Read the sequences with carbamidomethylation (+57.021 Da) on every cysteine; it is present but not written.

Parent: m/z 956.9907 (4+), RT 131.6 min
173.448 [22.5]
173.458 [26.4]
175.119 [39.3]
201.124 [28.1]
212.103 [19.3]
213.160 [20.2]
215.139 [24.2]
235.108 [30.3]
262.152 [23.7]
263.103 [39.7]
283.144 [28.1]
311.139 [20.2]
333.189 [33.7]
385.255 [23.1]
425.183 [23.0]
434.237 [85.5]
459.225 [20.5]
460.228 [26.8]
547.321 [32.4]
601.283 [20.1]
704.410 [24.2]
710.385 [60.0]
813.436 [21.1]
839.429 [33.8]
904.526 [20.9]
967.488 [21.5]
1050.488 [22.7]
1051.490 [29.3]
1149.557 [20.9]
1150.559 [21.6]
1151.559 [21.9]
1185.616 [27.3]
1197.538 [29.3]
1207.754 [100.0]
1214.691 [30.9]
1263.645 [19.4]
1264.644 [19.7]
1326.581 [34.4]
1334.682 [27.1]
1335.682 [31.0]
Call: YFNVAGAYPSGEIGEAHTCETHLIPLILQVALGQR - possible, 60%
Observed mass: 3823.934 Da
Fragment assignments:
175.119: y(1)
283.144: a(2)
311.139: b(2)
425.183: b(3)
1207.754: y(11)
Probably co-isolated: VGDTVEVLITGLSEEEDDQEYITASR (3+, m/z 956.79): y(2) 262.152, y(3) 333.189, y(4) 434.237, y(5) 547.321, b(6) 601.283, y(6) 710.385, b(8) 813.436, y(7) 839.429, y(8) 967.488, y(10) 1197.538, y(11) 1326.581

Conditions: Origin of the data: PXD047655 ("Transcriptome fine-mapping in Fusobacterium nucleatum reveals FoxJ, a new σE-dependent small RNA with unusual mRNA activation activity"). Species sampled: Fusobacterium nucleatum subsp. nucleatum ATCC 23726. Sample conditions: strain: ATCC 23726; material: cells; genome: NZ_CP028109.1. The protease used was trypsin. Spectra were recorded on Orbitrap Fusion using HCD fragmentation.